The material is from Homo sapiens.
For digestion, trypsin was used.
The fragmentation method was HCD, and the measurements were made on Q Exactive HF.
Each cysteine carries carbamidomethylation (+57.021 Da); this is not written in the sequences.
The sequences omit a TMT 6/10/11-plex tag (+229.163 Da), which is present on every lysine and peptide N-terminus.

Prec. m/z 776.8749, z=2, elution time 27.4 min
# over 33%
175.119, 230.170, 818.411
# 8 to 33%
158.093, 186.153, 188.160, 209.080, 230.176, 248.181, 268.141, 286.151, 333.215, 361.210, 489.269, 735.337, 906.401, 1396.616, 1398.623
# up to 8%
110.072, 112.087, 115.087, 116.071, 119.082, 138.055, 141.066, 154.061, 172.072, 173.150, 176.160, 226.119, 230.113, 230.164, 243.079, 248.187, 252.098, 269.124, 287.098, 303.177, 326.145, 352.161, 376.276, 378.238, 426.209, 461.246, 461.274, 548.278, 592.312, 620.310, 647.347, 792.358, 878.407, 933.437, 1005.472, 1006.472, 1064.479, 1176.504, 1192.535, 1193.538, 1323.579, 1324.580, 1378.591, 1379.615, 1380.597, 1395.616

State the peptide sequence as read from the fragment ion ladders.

The precursor ion at m/z 776.8749 carries charge 2+, so its neutral mass is 1551.735 Da.

y ladder, starting at 19.018 for water plus a proton, read from the C-terminus:
y1 175.119: +156.101 = R
y2 303.177: +128.058 = Q
y4 461.246: +158.069 = maybe A + S, or G + T; order not shown
y5 548.278: +87.032 = S
y6 647.347: +99.069 = V
y8 818.411: +171.064 = maybe G + N; order not shown
y9 933.437: +115.026 = D
y10 1064.479: +131.042 = M
y11 1192.535: +128.056 = Q
The gap from the last y ion to the whole peptide (MH+) is 360.21, which corresponds to M with the terminal +229.16

b ladder, starting at 1.007 for a proton, read from the N-terminus:
b1 361.210: +360.203 = M with the terminal +229.16
b2 489.269: +128.059 = Q
b3 620.310: +131.041 = M
b4 735.337: +115.027 = D
b5 792.358: +57.021 = G
b6 906.401: +114.043 = N
b7 1005.472: +99.071 = V

Putting the steps together: MQMDGNVS{158.069}QR. This is not a full sequence.

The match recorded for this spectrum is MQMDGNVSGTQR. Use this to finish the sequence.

Gap 158.069 -> GT (158.069)
Its calculated mass is 1551.734 Da, and the precursor gives 1551.735.

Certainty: 0.99
Matched peaks:
175.119 → y1+
303.177 → y2+
461.246 → y4+
548.278 → y5+
647.347 → y6+
818.411 → y8+
933.437 → y9+
1064.479 → y10+
1192.535 → y11+
361.210 → b1+
489.269 → b2+
620.310 → b3+
735.337 → b4+
792.358 → b5+
906.401 → b6+
1005.472 → b7+
158.093 → y1-NH3+
286.151 → y2-NH3+
333.215 → a1+
461.274 → a2+
592.312 → a3+
878.407 → a6+
172.072 → internal GN
230.113 → internal TQ
287.098 → internal DGN
112.087 → imm(R-NH3)
230.170 → cleaved tag
1006.472 → b7+ M+1
1193.538 → y11+ M+1